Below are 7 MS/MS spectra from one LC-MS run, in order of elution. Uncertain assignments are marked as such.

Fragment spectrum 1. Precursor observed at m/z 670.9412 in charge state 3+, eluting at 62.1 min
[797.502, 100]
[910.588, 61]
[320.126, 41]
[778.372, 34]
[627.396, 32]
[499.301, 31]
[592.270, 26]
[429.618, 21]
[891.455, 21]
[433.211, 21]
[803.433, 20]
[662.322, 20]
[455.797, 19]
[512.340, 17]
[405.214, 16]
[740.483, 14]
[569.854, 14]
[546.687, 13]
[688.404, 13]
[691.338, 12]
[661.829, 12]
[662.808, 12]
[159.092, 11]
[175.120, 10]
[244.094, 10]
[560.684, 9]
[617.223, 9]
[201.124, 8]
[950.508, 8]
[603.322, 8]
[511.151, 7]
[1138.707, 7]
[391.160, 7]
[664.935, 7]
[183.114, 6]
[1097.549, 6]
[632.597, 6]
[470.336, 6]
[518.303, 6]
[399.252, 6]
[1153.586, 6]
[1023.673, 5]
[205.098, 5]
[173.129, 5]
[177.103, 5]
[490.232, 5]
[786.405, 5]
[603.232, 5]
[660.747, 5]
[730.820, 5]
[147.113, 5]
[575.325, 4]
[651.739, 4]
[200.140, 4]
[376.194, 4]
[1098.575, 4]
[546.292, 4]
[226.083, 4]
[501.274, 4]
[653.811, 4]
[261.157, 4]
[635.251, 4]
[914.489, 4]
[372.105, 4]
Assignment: DSSTC[Carbamidomethyl]PGDYVLSVSENSR plus a calcium ion in place of two protons (+37.947 Da), site not determined [0.40]
Observed mass: 2009.802 Da
Assignments:
[797.502, 100] none
[910.588, 61] none
[320.126, 41] none
[778.372, 34] y7
[627.396, 32] none
[499.301, 31] none
[592.270, 26] y5
[429.618, 21] none
[891.455, 21] y8
[433.211, 21] none
[803.433, 20] none
[662.322, 20] none
[455.797, 19] none
[512.340, 17] none
[405.214, 16] none
[740.483, 14] none
[569.854, 14] none
[546.687, 13] none
[688.404, 13] none
[691.338, 12] y6
[661.829, 12] none
[662.808, 12] none
[159.092, 11] none
[175.120, 10] y1
[244.094, 10] none
[560.684, 9] none
[617.223, 9] none
[201.124, 8] none
[950.508, 8] none
[603.322, 8] none
[511.151, 7] none
[1138.707, 7] none
[391.160, 7] none
[664.935, 7] precursor-H2O(3+)
[183.114, 6] none
[1097.549, 6] none
[632.597, 6] y17(3+)
[470.336, 6] none
[518.303, 6] none
[399.252, 6] none
[1153.586, 6] y10
[1023.673, 5] none
[205.098, 5] none
[173.129, 5] none
[177.103, 5] none
[490.232, 5] none
[786.405, 5] none
[603.232, 5] none
[660.747, 5] none
[730.820, 5] y13(2+)
[147.113, 5] none
[575.325, 4] none
[651.739, 4] none
[200.140, 4] none
[376.194, 4] y3
[1098.575, 4] none
[546.292, 4] none
[226.083, 4] none
[501.274, 4] none
[653.811, 4] none
[261.157, 4] none
[635.251, 4] none
[914.489, 4] none
[372.105, 4] none

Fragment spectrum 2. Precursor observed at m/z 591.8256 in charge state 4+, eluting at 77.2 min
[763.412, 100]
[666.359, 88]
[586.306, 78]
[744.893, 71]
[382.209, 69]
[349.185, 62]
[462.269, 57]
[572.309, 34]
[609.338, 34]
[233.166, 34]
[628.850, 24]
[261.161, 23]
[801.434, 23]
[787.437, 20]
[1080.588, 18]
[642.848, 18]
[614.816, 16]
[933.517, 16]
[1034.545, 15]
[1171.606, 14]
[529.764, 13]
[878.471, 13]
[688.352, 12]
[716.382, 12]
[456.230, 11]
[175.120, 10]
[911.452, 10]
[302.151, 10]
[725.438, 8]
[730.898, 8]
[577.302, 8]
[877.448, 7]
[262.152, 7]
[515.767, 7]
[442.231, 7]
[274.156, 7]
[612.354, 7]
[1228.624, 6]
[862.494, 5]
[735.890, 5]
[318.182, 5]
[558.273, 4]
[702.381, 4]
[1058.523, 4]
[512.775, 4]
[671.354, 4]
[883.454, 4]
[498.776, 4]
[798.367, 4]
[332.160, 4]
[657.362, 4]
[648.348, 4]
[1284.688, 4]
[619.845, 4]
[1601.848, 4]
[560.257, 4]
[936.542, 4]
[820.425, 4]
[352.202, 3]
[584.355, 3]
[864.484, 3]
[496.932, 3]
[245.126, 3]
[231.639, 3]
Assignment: no confident match
Observed mass: 2363.273 Da

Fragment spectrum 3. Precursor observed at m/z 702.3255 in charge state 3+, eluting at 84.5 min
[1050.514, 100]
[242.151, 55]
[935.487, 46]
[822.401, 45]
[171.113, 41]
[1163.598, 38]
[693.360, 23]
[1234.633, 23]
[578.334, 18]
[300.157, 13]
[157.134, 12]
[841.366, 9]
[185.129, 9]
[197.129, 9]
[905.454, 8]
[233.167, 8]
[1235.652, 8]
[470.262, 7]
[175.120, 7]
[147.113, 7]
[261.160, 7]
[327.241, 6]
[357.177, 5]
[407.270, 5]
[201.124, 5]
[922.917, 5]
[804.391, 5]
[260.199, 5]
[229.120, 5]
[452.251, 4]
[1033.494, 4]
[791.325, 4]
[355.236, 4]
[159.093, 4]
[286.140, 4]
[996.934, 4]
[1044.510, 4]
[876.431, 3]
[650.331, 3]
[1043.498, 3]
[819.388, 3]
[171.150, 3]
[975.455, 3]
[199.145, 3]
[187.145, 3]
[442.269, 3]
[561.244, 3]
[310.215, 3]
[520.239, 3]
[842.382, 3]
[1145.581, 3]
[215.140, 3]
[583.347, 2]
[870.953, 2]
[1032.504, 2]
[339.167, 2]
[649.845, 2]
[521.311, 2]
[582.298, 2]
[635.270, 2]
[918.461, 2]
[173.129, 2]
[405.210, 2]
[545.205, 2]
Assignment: IFYPEIEEVQALDDTER + a potassium ion in place of a proton (+37.956 Da) (site open) [0.40]
Observed mass: 2103.955 Da
Assignments:
[1050.514, 100] none
[242.151, 55] none
[935.487, 46] none
[822.401, 45] none
[171.113, 41] none
[1163.598, 38] none
[693.360, 23] none
[1234.633, 23] none
[578.334, 18] none
[300.157, 13] none
[157.134, 12] none
[841.366, 9] y14(2+)
[185.129, 9] none
[197.129, 9] none
[905.454, 8] none
[233.167, 8] a2
[1235.652, 8] none
[470.262, 7] none
[175.120, 7] y1
[147.113, 7] none
[261.160, 7] b2
[327.241, 6] none
[357.177, 5] none
[407.270, 5] none
[201.124, 5] none
[922.917, 5] y15(2+)
[804.391, 5] none
[260.199, 5] none
[229.120, 5] none
[452.251, 4] none
[1033.494, 4] none
[791.325, 4] none
[355.236, 4] none
[159.093, 4] none
[286.140, 4] none
[996.934, 4] none
[1044.510, 4] none
[876.431, 3] none
[650.331, 3] b5
[1043.498, 3] none
[819.388, 3] y7
[171.150, 3] none
[975.455, 3] none
[199.145, 3] none
[187.145, 3] none
[442.269, 3] none
[561.244, 3] none
[310.215, 3] none
[520.239, 3] y4
[842.382, 3] none
[1145.581, 3] none
[215.140, 3] none
[583.347, 2] none
[870.953, 2] none
[1032.504, 2] none
[339.167, 2] none
[649.845, 2] none
[521.311, 2] none
[582.298, 2] none
[635.270, 2] y5
[918.461, 2] none
[173.129, 2] none
[405.210, 2] y3
[545.205, 2] none

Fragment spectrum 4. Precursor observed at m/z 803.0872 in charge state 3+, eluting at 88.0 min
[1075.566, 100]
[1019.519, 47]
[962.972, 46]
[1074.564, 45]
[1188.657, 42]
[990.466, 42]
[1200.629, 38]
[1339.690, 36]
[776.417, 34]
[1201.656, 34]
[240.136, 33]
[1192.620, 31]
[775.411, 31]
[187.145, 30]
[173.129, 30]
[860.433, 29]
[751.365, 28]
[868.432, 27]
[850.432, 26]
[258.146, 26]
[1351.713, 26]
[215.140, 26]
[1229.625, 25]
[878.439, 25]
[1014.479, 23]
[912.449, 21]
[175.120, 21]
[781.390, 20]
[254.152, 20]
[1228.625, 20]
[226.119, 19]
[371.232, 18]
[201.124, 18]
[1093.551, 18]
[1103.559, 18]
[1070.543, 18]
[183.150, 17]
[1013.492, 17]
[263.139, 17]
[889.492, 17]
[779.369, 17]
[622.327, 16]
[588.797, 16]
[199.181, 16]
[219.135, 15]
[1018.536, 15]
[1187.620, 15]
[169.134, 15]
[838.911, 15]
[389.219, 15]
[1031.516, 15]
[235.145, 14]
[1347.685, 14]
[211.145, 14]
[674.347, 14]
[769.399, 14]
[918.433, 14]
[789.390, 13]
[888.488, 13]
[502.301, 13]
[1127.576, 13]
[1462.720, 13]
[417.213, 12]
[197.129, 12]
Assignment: TLTLC[Propionamide]HQPGAVFPLGPQEEVLS [0.35]
Observed mass: 2406.240 Da
Assignments:
[1075.566, 100] none
[1019.519, 47] none
[962.972, 46] none
[1074.564, 45] none
[1188.657, 42] none
[990.466, 42] none
[1200.629, 38] none
[1339.690, 36] b12
[776.417, 34] none
[1201.656, 34] none
[240.136, 33] none
[1192.620, 31] b11
[775.411, 31] b14(2+)
[187.145, 30] a2
[173.129, 30] none
[860.433, 29] none
[751.365, 28] none
[868.432, 27] b7
[850.432, 26] b7-H2O
[258.146, 26] none
[1351.713, 26] none
[215.140, 26] b2
[1229.625, 25] none
[878.439, 25] none
[1014.479, 23] none
[912.449, 21] none
[175.120, 21] none
[781.390, 20] none
[254.152, 20] none
[1228.625, 20] none
[226.119, 19] none
[371.232, 18] none
[201.124, 18] y2-H2O
[1093.551, 18] b10
[1103.559, 18] none
[1070.543, 18] none
[183.150, 17] none
[1013.492, 17] none
[263.139, 17] none
[889.492, 17] none
[779.369, 17] none
[622.327, 16] none
[588.797, 16] none
[199.181, 16] none
[219.135, 15] y2
[1018.536, 15] none
[1187.620, 15] none
[169.134, 15] none
[838.911, 15] none
[389.219, 15] none
[1031.516, 15] none
[235.145, 14] none
[1347.685, 14] none
[211.145, 14] none
[674.347, 14] none
[769.399, 14] y21(3+)
[918.433, 14] none
[789.390, 13] none
[888.488, 13] none
[502.301, 13] none
[1127.576, 13] none
[1462.720, 13] none
[417.213, 12] none
[197.129, 12] b2-H2O

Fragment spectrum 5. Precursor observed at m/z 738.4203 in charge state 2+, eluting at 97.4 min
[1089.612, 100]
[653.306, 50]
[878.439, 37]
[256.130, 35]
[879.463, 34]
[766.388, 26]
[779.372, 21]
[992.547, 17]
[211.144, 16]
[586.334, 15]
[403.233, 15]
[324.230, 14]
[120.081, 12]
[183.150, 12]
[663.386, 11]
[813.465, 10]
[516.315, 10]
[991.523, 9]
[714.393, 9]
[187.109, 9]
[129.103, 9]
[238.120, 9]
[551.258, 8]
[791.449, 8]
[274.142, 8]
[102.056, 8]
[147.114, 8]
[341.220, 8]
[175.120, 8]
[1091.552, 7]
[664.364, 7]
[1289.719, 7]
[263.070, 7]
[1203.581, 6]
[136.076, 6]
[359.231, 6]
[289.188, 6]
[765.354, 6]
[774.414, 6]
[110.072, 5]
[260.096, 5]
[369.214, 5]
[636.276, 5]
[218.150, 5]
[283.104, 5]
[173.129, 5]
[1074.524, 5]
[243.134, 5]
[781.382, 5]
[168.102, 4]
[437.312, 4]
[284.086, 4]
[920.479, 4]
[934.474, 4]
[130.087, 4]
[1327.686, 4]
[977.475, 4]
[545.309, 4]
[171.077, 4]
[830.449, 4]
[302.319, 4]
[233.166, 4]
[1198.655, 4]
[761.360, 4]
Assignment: VSSLPLLLPYW[Dioxidation]R [0.85]
PTMs: dioxidation on W11 | Monoisotopic mass: 1474.8184 Da | Precursor error: +5.2 ppm | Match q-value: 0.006 | Protein: Isoamyl acetate-hydrolyzing esterase 1 homolog (IAH1, Q2TAA2) | Species: Homo sapiens | Observed mass: 1474.826 Da
Assignments:
[1089.612, 100] y8
[653.306, 50] y4
[878.439, 37] none
[256.130, 35] b3-H2O
[879.463, 34] y6
[766.388, 26] y5
[779.372, 21] none
[992.547, 17] y7
[211.144, 16] internal-LP
[586.334, 15] none
[403.233, 15] none
[324.230, 14] internal-LPL
[120.081, 12] none
[183.150, 12] internal-LP-CO
[663.386, 11] none
[813.465, 10] none
[516.315, 10] none
[991.523, 9] none
[714.393, 9] none
[187.109, 9] b2
[129.103, 9] none
[238.120, 9] none
[551.258, 8] none
[791.449, 8] none
[274.142, 8] b3
[102.056, 8] none
[147.114, 8] none
[341.220, 8] none
[175.120, 8] y1
[1091.552, 7] none
[664.364, 7] none
[1289.719, 7] y10
[263.070, 7] none
[1203.581, 6] none
[136.076, 6] imm(Y)
[359.231, 6] none
[289.188, 6] none
[765.354, 6] none
[774.414, 6] none
[110.072, 5] none
[260.096, 5] none
[369.214, 5] b4-H2O
[636.276, 5] y4-NH3
[218.150, 5] none
[283.104, 5] none
[173.129, 5] none
[1074.524, 5] none
[243.134, 5] none
[781.382, 5] none
[168.102, 4] none
[437.312, 4] internal-LPLL
[284.086, 4] none
[920.479, 4] none
[934.474, 4] none
[130.087, 4] none
[1327.686, 4] none
[977.475, 4] none
[545.309, 4] y8(2+)
[171.077, 4] none
[830.449, 4] none
[302.319, 4] none
[233.166, 4] none
[1198.655, 4] none
[761.360, 4] none

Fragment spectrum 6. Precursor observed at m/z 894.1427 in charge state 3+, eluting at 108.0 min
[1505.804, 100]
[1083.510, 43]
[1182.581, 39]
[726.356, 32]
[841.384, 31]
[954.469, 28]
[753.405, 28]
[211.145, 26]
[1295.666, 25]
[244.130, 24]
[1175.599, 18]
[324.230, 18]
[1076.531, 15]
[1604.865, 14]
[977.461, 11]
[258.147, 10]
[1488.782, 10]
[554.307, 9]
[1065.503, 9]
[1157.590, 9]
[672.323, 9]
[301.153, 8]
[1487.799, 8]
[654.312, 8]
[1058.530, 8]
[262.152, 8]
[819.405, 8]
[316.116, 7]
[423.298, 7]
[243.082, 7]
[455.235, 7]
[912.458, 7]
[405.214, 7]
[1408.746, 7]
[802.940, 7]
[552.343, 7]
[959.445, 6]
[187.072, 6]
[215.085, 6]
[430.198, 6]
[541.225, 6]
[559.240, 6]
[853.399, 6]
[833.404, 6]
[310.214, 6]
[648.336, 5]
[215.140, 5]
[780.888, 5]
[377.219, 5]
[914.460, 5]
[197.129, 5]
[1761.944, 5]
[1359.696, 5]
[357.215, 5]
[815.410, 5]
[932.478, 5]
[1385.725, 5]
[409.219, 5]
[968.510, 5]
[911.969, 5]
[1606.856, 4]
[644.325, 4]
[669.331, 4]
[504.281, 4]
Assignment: [Formyl]-SKGEELFTGVVPILVELDGDVNGHK [0.60]; else SK[Formyl]GEELFTGVVPILVELDGDVNGHK [0.20]; else S[Formyl]KGEELFTGVVPILVELDGDVNGHK [0.10]
Protein: Green fluorescent protein (GFP, P42212) | Species: Aequorea victoria | Observed mass: 2679.406 Da
Assignments (best match):
[1505.804, 100] y14
[1083.510, 43] y10
[1182.581, 39] y11
[726.356, 32] y7
[841.384, 31] y8
[954.469, 28] y9
[753.405, 28] y14(2+)
[211.145, 26] internal-PI
[1295.666, 25] y12
[244.130, 24] b2
[1175.599, 18] b11
[324.230, 18] internal-PIL
[1076.531, 15] b10
[1604.865, 14] y15
[977.461, 11] b9
[258.147, 10] internal-TGV
[1488.782, 10] y14-NH3
[554.307, 9] y5
[1065.503, 9] y10-H2O
[1157.590, 9] b11-H2O
[672.323, 9] b6
[301.153, 8] b3
[1487.799, 8] y14-H2O
[654.312, 8] b6-H2O
[1058.530, 8] b10-H2O
[262.152, 8] none
[819.405, 8] none
[316.116, 7] internal-GEE
[423.298, 7] internal-VPIL
[243.082, 7] none
[455.235, 7] y4
[912.458, 7] none
[405.214, 7] internal-FTGV
[1408.746, 7] y13
[802.940, 7] y15(2+)
[552.343, 7] internal-PILVE
[959.445, 6] b9-H2O
[187.072, 6] internal-GE
[215.085, 6] none
[430.198, 6] b4
[541.225, 6] b5-H2O
[559.240, 6] b5
[853.399, 6] none
[833.404, 6] none
[310.214, 6] internal-VPI
[648.336, 5] y12(2+)
[215.140, 5] none
[780.888, 5] none
[377.219, 5] none
[914.460, 5] none
[197.129, 5] internal-VP
[1761.944, 5] none
[1359.696, 5] none
[357.215, 5] internal-TGVV
[815.410, 5] none
[932.478, 5] none
[1385.725, 5] b13
[409.219, 5] none
[968.510, 5] none
[911.969, 5] none
[1606.856, 4] none
[644.325, 4] a6
[669.331, 4] y6
[504.281, 4] none

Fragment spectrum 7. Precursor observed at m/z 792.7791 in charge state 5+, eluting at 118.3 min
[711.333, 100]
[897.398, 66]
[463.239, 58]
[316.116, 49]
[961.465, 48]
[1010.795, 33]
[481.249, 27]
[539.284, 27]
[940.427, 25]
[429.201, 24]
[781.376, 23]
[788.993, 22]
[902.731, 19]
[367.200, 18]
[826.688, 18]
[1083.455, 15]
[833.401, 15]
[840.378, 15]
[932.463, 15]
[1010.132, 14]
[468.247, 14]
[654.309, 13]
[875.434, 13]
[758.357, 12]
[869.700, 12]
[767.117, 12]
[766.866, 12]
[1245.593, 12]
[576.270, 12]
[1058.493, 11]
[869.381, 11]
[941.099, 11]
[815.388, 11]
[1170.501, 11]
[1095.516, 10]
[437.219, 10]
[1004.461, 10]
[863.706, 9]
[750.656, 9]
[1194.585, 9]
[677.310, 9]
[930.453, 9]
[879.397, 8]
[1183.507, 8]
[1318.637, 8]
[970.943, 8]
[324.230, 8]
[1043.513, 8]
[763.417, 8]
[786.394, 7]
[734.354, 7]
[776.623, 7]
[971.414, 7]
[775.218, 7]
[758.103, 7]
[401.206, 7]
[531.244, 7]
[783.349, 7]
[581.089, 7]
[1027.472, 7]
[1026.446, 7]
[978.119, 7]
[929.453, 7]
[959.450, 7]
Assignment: GEELFTGVVPILVELDGDVNGHKFSVSGEGEGDATYGK with a calcium ion in place of two protons (+37.947 Da) (unlocalised) [0.40]
Observed mass: 3958.859 Da
Assignments:
[711.333, 100] y7
[897.398, 66] y9
[463.239, 58] none
[316.116, 49] b3
[961.465, 48] none
[1010.795, 33] none
[481.249, 27] none
[539.284, 27] y5
[940.427, 25] none
[429.201, 24] b4
[781.376, 23] y37(5+)
[788.993, 22] none
[902.731, 19] none
[367.200, 18] y3
[826.688, 18] none
[1083.455, 15] y11
[833.401, 15] b8
[840.378, 15] y8
[932.463, 15] b9
[1010.132, 14] y29(3+)
[468.247, 14] y4
[654.309, 13] y6
[875.434, 13] none
[758.357, 12] none
[869.700, 12] none
[767.117, 12] none
[766.866, 12] none
[1245.593, 12] none
[576.270, 12] b5
[1058.493, 11] none
[869.381, 11] y25(3+)
[941.099, 11] none
[815.388, 11] b8-H2O
[1170.501, 11] y12
[1095.516, 10] none
[437.219, 10] none
[1004.461, 10] none
[863.706, 9] none
[750.656, 9] none
[1194.585, 9] none
[677.310, 9] b6
[930.453, 9] none
[879.397, 8] y9-H2O
[1183.507, 8] none
[1318.637, 8] none
[970.943, 8] none
[324.230, 8] internal-PIL
[1043.513, 8] none
[763.417, 8] none
[786.394, 7] none
[734.354, 7] none
[776.623, 7] none
[971.414, 7] none
[775.218, 7] none
[758.103, 7] none
[401.206, 7] a4
[531.244, 7] none
[783.349, 7] none
[581.089, 7] none
[1027.472, 7] none
[1026.446, 7] y10
[978.119, 7] none
[929.453, 7] none
[959.450, 7] none

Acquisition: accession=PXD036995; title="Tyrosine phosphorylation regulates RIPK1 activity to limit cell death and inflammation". The sample comes from Homo sapiens. The study asks how tyrosine phosphorylation of RIPK1 regulates TNF-induced cell death and inflammation. For the proteomics part, Flag-tagged human RIPK1 was overexpressed in HEK293T cells and immunoprecipitated to identify associated proteins, including candidate kinases, by LC-MS/MS of excised gel bands. The sample: strain: HEK293T; material: cells; genotype: overexpression of Flag-tagged human RIPK1; treatment: anti-Flag pull-down of Flag-RIPK1; extract: anti-Flag immunoprecipitate, in-gel tryptic digest. Protease for the digest: trypsin. Instrument = Orbitrap Fusion; fragmentation = HCD.